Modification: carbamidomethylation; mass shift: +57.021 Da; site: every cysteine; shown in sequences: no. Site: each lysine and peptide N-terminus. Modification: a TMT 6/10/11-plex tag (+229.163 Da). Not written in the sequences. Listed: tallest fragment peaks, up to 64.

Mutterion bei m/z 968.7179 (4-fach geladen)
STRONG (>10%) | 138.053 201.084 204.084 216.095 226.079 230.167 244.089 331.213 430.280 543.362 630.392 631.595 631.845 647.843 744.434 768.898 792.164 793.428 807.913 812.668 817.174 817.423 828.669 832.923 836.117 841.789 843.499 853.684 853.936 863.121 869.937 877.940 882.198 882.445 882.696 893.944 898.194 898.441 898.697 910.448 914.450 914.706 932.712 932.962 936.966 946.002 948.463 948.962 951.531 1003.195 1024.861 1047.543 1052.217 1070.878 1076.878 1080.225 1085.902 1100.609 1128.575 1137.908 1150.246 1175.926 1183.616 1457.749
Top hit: TVLSNVQEELDRM[Oxidation]TRKPDSM[Oxidation]VTNSSTENEA - 90%
Elemental formula: C152[13C]8H269N43[15N]2O61S2
Calculated mass: 3870.8981 Da
Mass error: -14.4 ppm
Backbone bonds with an ion: 9 of 29
Observed mass: 3870.842 Da
Matched peaks: 201.084 is y2-H2O; 230.167 is whole tag; 744.434 is b5; 1457.749 is b11; 863.121 is b18+++; 331.213 is b1; 543.362 is b3; 430.280 is b2; 843.499 is b6; 630.392 is b4; 1100.609 is b8

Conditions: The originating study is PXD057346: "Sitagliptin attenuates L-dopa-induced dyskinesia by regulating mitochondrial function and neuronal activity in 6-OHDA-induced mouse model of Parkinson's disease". Sample origin: Mus musculus. Conditions of this sample: run type: fraction series; material: striatum; mixed conditions: vehicle + L-dopa and sitagliptin + L-dopa; fraction: fraction 01. Enzymatic digestion was performed using trypsin. Fragmentation was carried out by HCD, with Orbitrap Exploris 240 as the instrument.